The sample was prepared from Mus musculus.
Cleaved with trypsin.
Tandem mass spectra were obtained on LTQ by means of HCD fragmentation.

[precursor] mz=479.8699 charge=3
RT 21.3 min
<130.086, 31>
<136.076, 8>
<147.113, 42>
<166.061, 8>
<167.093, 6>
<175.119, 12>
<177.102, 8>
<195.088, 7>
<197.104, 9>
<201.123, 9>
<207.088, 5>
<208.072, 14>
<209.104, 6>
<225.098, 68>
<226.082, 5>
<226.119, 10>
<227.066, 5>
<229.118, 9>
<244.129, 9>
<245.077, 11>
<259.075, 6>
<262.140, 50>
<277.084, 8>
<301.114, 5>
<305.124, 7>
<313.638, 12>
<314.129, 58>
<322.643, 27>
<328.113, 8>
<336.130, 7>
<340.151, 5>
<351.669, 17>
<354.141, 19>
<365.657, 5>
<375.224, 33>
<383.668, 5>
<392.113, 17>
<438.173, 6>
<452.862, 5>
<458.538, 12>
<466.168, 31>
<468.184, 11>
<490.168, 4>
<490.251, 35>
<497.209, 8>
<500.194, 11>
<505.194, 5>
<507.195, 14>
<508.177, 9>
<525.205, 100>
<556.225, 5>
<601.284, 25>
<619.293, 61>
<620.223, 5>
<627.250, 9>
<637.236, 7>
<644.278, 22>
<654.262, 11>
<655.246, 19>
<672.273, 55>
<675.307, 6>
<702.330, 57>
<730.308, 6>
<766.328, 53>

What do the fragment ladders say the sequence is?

Given a precursor m/z of 479.8699 and a charge of 3+, the neutral mass equals 1436.588 Da.

y series read C-terminus first; origin at water plus a proton (19.018):
y1 147.113: +128.095 = K
y2 262.140: +115.027 = D
y3 375.224: +113.084 = L/I
y4 490.251: +115.027 = D
y5 619.293: +129.042 = E
y6 766.328: +147.035 = M(+15.99)
From the final y ion to the whole peptide (MH+): 671.27 = a gap, left open

b series, N-terminal end first, starting from the mass of a proton (1.007):
b2 225.098: +224.091 = a gap that could be H + S
b3 354.141: +129.043 = E
b4 468.184: +114.043 = N
b5 525.205: +57.021 = G
b6 672.273: +147.068 = F

Partial sequence: (224.091 Da)ENGFM(+15.99)EDLDK. Read L as L or I.

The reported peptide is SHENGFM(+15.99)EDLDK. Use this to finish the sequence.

224.091: SH, 224.091 by calculation
Whole peptide: calculated 1436.588 Da, measured 1436.588.

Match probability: 0.99
Peaks accounted for: 525.205 [b5]; 225.098 [b2]; 619.293 [y5]; 702.330 [y6-64]; 672.273 [b6]; 766.328 [y6]; 262.140 [y2]; 147.113 [y1]; 490.251 [y4]; 375.224 [y3]; 466.168 [b8-17^2]; 130.086 [y1-17]; 601.284 [y5-18]; 644.278 [a6]; 655.246 [b6-17]; 354.141 [b3]; 392.113 [internal M(+15.99)ED]; 351.669 [y6-64^2]; 507.195 [b5-18]; 458.538 [prec-64^3]; 654.262 [b6-18]; 468.184 [b4]; 245.077 [internal ED]; 508.177 [b5-17]; 197.104 [a2]; 229.118 [internal DL]; 244.129 [y2-18]; 201.123 [internal DL-28]; 277.084 [internal M(+15.99)E]; 497.209 [a5]; 336.130 [b3-18]; 259.075 [internal M(+15.99)E-18]; 438.173 [internal HENG]; 227.066 [internal ED-18]; 505.194 [internal M(+15.99)EDL]; 207.088 [b2-18]; 383.668 [y6^2]; 226.082 [b4-17^2]; 301.114 [internal ENG]